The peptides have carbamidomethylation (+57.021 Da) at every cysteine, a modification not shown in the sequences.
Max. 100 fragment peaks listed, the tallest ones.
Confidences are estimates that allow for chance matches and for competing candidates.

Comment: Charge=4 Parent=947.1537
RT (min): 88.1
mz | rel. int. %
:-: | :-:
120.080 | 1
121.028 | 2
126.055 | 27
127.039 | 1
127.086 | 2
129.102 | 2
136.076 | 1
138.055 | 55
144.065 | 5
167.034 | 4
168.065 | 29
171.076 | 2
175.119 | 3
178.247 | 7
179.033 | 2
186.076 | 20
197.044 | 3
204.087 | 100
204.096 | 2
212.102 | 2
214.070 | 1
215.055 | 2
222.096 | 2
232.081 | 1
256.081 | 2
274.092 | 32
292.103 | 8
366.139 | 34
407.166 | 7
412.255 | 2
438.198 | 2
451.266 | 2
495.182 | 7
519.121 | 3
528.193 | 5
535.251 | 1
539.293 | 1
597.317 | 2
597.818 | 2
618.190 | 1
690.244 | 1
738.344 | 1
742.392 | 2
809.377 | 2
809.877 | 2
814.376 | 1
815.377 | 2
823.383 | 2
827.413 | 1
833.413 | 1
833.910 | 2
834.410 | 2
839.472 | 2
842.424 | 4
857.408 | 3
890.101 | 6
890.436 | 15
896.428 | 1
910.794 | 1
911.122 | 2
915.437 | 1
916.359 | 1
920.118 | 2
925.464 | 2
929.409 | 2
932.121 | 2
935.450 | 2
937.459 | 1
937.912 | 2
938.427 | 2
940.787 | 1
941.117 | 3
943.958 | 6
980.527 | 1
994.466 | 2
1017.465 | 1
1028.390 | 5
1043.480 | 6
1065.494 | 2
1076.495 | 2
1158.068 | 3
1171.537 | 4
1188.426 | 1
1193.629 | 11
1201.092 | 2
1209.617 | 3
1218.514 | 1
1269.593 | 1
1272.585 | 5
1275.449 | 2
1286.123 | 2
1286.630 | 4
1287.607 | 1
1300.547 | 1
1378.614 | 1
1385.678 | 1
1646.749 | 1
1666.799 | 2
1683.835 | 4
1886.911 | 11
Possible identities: {"LANLTQGEDQYYLR carrying about 2102 Da of N-glycan of unsettled composition": "90%"}
Observed mass: 3784.586 Da
Ion assignments: 204.087 [HexNAc oxonium] | 138.055 [HexNAc fragment oxonium] | 366.139 [HexHexNAc oxonium] | 168.065 [HexNAc-2H2O oxonium] | 186.076 [HexNAc-H2O oxonium] | 1886.911 [Y1+] | 943.958 [Y1++] | 1043.480 [y8+] | 1272.585 [y10+] | 528.193 [Hex2HexNAc oxonium] | 144.065 [HexNAc fragment oxonium] | 1683.835 [Y0+] | 1171.537 [y9+] | 842.424 [Y0++] | 175.119 [y1+] | 857.408 [y6+] | 451.266 [y3+] | 412.255 [b4+] | 742.392 [y5+] | 1385.678 [y11+] | 136.076 [immonium Y]

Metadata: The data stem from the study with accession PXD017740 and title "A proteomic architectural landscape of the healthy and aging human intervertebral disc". This one is from Homo sapiens. Experimental condition: material: intervertebral disc; extract: 4M guanidine hydrochloride extract, tryptic peptides; fraction: high pH reversed-phase fraction 2. Cleavage enzyme: trypsin. Fragmentation by HCD; spectra measured on Orbitrap Fusion Lumos.